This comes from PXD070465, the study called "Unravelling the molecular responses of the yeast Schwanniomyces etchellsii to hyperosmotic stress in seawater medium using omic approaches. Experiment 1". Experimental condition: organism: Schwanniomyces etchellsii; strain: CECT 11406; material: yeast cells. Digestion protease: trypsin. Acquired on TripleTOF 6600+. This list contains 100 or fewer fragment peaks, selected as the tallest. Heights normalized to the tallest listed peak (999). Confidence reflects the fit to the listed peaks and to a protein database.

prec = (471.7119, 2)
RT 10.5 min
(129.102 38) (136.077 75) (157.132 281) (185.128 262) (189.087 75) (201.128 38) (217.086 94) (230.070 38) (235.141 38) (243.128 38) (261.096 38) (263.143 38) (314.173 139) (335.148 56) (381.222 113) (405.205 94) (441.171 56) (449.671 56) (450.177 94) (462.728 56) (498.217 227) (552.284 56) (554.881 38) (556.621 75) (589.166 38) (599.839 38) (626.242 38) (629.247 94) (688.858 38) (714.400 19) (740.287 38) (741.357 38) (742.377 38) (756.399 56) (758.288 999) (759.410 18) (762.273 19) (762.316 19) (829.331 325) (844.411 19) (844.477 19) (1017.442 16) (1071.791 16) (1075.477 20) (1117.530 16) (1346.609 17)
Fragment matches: 758.288 = y5 | 829.331 = y6 | 157.132 = a2 | 185.128 = b2 | 498.217 = y3 | 314.173 = b3 | 629.247 = y4 | 136.077 = imm. Y | 335.148 = y2 | 740.287 = y5-H2O
Best hit: LAEMYC(cam)R
Probability: 99%
Modifications: carbamidomethylation on C6
Chemical formula: C39H63N11O12S2
Calculated mass: 941.4099 Da
Mass error: -0.7 ppm
Cleavages seen: 5 of 6
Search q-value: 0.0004
Observed mass: 941.409 Da
Residues the ladder does not order: C6-R7